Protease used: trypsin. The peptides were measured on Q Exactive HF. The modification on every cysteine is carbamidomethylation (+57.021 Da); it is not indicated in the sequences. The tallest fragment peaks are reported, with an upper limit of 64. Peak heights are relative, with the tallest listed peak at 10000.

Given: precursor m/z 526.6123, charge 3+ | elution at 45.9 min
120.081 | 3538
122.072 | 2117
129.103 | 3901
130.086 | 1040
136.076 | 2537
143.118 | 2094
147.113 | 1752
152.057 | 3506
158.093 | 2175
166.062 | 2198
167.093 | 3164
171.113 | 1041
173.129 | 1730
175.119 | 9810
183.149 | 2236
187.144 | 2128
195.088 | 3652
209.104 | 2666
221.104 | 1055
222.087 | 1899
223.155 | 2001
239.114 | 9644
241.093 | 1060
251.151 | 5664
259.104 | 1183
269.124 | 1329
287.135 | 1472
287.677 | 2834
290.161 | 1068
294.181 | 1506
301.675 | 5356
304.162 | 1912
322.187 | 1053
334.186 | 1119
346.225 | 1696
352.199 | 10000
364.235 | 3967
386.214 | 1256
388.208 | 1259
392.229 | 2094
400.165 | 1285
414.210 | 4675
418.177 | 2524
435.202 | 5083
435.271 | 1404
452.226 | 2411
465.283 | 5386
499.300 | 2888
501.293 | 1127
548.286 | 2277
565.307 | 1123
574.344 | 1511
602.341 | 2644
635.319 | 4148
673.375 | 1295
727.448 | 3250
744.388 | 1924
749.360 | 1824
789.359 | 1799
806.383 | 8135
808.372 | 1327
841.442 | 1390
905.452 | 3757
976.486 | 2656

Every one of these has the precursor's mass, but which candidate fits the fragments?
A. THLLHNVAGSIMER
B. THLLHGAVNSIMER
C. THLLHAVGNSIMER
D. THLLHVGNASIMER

It's C: THLLHAVGNSIMER. b and y ions matched in the spectrum: 11 for A, 12 for B, 15 for C and 11 for D.

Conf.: very strong, 99%
Interpreted peaks: y1 (175.119), y2 (304.162), y3 (435.202), y4 (548.286), y5 (635.319), y6 (749.360), y7 (806.383), y8 (905.452), y9 (976.486), b2 (239.114), b3 (352.199), b4 (465.283), b5 (602.341), b5++ (301.675), b6 (673.375), y1-NH3 (158.093), y2-NH3 (287.135), y3-NH3 (418.177), y7-NH3 (789.359), b2-H2O (221.104), b3-H2O (334.186), a5 (574.344), int(AV-CO) (143.118), int(AV) (171.113), int(HA) (209.104), int(HL-CO) (223.155), int(GNS-H2O) (241.093), int(HL) (251.151), int(GNS) (259.104), int(LHA) (322.187), int(HLL) (364.235), int(LLHA) (435.271), int(HLLH) (501.293)